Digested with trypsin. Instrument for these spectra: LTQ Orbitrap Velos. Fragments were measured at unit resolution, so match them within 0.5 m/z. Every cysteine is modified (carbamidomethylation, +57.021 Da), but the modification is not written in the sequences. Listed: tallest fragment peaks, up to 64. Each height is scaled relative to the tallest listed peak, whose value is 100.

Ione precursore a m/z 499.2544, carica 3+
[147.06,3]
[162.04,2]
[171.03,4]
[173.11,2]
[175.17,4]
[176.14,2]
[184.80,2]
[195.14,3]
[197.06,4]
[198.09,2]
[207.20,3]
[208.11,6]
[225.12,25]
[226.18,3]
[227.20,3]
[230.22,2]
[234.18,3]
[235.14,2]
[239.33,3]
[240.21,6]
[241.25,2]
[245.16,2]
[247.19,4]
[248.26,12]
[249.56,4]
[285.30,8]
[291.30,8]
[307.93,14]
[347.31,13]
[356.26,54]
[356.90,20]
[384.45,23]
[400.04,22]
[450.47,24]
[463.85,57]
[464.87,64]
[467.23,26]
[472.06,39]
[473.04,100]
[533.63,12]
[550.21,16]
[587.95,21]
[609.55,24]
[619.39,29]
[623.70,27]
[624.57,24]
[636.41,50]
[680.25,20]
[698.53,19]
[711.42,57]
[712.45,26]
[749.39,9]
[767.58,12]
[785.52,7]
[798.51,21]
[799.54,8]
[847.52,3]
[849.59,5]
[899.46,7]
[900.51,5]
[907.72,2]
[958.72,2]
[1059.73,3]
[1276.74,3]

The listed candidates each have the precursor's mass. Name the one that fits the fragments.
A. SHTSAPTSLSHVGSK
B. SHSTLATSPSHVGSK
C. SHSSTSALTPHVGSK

Which one? B, SHSTLATSPSHVGSK. Matched b and y fragment ions: 8 for A, 16 for B and 7 for C.

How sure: 99%
Explained peaks:
711.42	y7
356.26	y7 2+
636.41	y13 2+
712.45	y7 iso1
225.12	b2
450.47	y9 2+
384.45	b8-H2O 2+
400.04	y8 2+
798.51	y8
698.53	b7
307.93	y6 2+
347.31	y7-H2O 2+
533.63	y11-H2O 2+
291.30	y3
799.54	y8 iso1
899.46	y9
785.52	b8
900.51	y9 iso1
197.06	a2
234.18	y2
147.06	y1